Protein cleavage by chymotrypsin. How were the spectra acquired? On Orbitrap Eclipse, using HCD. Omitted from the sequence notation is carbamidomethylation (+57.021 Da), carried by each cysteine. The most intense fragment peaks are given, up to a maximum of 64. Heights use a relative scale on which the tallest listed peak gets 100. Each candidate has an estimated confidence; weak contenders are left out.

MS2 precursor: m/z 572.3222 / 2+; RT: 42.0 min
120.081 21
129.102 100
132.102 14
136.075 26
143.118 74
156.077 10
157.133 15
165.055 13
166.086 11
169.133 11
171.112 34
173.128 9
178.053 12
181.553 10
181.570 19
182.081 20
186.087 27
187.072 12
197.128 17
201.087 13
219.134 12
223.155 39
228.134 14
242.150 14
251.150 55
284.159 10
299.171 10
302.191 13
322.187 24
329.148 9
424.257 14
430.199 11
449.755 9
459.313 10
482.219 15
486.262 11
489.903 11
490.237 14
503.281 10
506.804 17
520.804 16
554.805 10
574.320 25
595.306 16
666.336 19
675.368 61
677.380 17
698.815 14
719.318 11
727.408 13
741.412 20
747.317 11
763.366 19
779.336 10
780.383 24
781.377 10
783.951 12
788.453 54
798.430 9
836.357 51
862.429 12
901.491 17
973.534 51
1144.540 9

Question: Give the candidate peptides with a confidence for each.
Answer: GIGQLTAQEVK
Probability correct: 95%
Other candidates: none

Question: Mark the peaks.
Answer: y1-H2O 129.10 | a2 143.12 | y6 675.37 | y7 788.45 | y9 973.53 | b2 171.11 | y5 574.32 | b3 228.13 | y4-NH3 486.26 | y4 503.28 | internal-IGQ 299.17 | y8-H2O²⁺ 449.76 | internal-AQE 329.15

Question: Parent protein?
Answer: LETM1 domain-containing protein 1 (LETMD1, Q6P1Q0), residues 294 to 304.

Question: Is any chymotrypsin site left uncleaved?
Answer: No cut occurred after L5, so the count is 1.

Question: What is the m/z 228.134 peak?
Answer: Ion b3 is the peak at m/z 228.134: the first 3 residues (GIG), charge 1+.

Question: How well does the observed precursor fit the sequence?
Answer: Theoretical m/z = 572.3220, thus error = +0.3 ppm.